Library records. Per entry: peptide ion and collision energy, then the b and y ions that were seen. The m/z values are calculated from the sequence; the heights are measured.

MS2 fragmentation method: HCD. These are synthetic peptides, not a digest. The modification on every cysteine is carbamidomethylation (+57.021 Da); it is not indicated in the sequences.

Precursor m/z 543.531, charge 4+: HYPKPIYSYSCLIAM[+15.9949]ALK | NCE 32
147.113 (22) = y1; 260.197 (10) = y2; 275.157 (6) = y5(2+); 301.130 (51) = b2; 331.234 (13) = y3; 331.699 (8) = y6(2+);
412.873 (2) = b10(3+); 450.242 (2) = b7(2+); 478.269 (11) = y4; 493.758 (15) = b8(2+); 526.277 (3) = b4; 549.307 (100) = y5;
575.290 (20) = b9(2+); 618.806 (18) = b10(2+); 662.391 (69) = y6; 698.821 (23) = b11(2+); 736.414 (2) = b6; 755.363 (10) = b12(2+);
775.475 (12) = y7; 899.477 (2) = b7; 935.505 (2) = y8

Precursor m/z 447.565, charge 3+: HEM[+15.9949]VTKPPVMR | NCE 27
175.119 (16) = y1; 251.644 (3) = y4(2+); 267.109 (12) = b2; 300.170 (100) = y5(2+); 306.159 (2) = y2; 307.634 (4) = b5(2+);
364.218 (2) = y6(2+); 405.228 (3) = y3; 414.144 (5) = b3; 420.208 (20) = b7(2+); 502.281 (52) = y4; 513.213 (16) = b4;
518.268 (2) = b9(2+); 537.794 (4) = y9(2+); 583.788 (5) = b10(2+); 599.333 (82) = y5; 602.315 (6) = y10(2+); 614.260 (19) = b5;
727.428 (3) = y6; 742.355 (14) = b6

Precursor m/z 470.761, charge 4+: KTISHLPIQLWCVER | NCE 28
175.119 (9) = y1; 202.119 (1) = y3(2+); 282.134 (6) = y4(2+); 284.166 (2) = b5(2+); 304.162 (10) = y2; 340.206 (3) = b9(3+);
340.708 (4) = b6(2+); 375.174 (4) = y5(2+); 389.235 (8) = b7(2+); 403.230 (34) = y3; 439.927 (1) = b11(3+); 445.777 (19) = b8(2+);
509.806 (50) = b9(2+); 563.261 (100) = y4; 566.348 (41) = b10(2+); 659.388 (4) = b11(2+); 680.409 (8) = b6; 739.403 (1) = b12(2+);
749.340 (24) = y5; 777.462 (1) = b7; 862.424 (5) = y6; 890.546 (4) = b8; 1018.604 (4) = b9; 1131.688 (1) = b10

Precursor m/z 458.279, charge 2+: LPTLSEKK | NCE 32
147.113 (9) = y1; 211.144 (9) = b2; 275.208 (16) = y2; 302.687 (1) = y5(2+); 312.192 (6) = b3; 353.211 (2) = y6(2+);
401.737 (100) = y7(2+); 404.250 (2) = y3; 425.276 (1) = b4; 491.282 (16) = y4; 512.308 (1) = b5; 604.366 (22) = y5;
641.350 (1) = b6; 705.414 (48) = y6; 769.445 (1) = b7; 802.467 (32) = y7

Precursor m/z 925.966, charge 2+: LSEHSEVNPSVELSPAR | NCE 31
175.119 (13) = y1; 343.209 (25) = y3; 430.241 (23) = y4; 467.225 (27) = b4; 543.325 (16) = y5; 554.257 (26) = b5;
672.367 (21) = y6; 683.299 (37) = b6; 761.386 (49) = y14(2+); 782.368 (28) = b7; 858.468 (10) = y8; 869.424 (8) = y16(2+);
896.411 (32) = b8; 955.521 (100) = y9; 1069.564 (81) = y10; 1168.632 (46) = y11; 1297.675 (36) = y12; 1384.707 (61) = y13;
1521.766 (9) = y14

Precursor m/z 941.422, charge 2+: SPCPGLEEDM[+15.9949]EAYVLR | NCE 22
175.119 (4) = y1; 185.092 (3) = b2; 288.203 (5) = y2; 345.123 (14) = b3; 387.271 (5) = y3; 442.175 (1) = b4;
499.197 (1) = b5; 550.335 (4) = y4; 612.281 (9) = b6; 621.372 (4) = y5; 741.324 (6) = b7; 769.364 (67) = y13(2+);
849.379 (100) = y14(2+); 870.366 (3) = b8; 897.450 (3) = y7; 897.906 (9) = y15(2+); 985.393 (4) = b9; 1012.477 (4) = y8;
1141.519 (9) = y9; 1261.471 (2) = b11; 1270.562 (15) = y10; 1332.508 (1) = b12; 1383.646 (4) = y11; 1440.667 (4) = y12;
1495.572 (3) = b13; 1537.720 (45) = y13; 1594.640 (2) = b14; 1697.751 (6) = y14; 1707.724 (2) = b15

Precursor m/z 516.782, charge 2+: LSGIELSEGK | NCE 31
147.113 (29) = y1; 201.123 (50) = b2; 204.134 (17) = y2; 258.145 (24) = b3; 333.177 (6) = y3; 371.229 (8) = b4;
388.213 (6) = y7(2+); 420.209 (30) = y4; 460.240 (9) = y9(2+); 500.271 (11) = b5; 533.293 (26) = y5; 662.336 (67) = y6;
775.420 (14) = y7; 832.441 (100) = y8; 919.473 (86) = y9

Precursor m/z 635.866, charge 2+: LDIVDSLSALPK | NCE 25
147.113 (2) = y1; 229.118 (31) = b2; 244.166 (36) = y2; 342.202 (52) = b3; 357.250 (7) = y3; 428.287 (5) = y4;
441.271 (12) = b4; 465.269 (1) = y9(2+); 515.319 (14) = y5; 521.811 (11) = y10(2+); 556.298 (5) = b5; 579.324 (1) = y11(2+);
628.403 (9) = y6; 643.330 (3) = b6; 715.435 (21) = y7; 756.414 (2) = b7; 830.462 (100) = y8; 843.446 (1) = b8;
914.483 (4) = b9; 929.530 (77) = y9; 1027.567 (3) = b10; 1042.614 (23) = y10; 1124.620 (1) = b11; 1157.641 (11) = y11

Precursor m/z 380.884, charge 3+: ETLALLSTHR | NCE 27
156.593 (1) = y2(2+); 175.119 (11) = y1; 207.116 (2) = y3(2+); 231.098 (2) = b2; 250.632 (8) = y4(2+); 307.174 (30) = y5(2+);
312.178 (9) = y2; 344.182 (1) = b3; 363.716 (22) = y6(2+); 399.235 (27) = y7(2+); 413.226 (18) = y3; 415.219 (2) = b4;
455.777 (5) = y8(2+); 500.258 (100) = y4; 506.301 (1) = y9(2+); 613.342 (67) = y5; 726.426 (14) = y6; 797.463 (9) = y7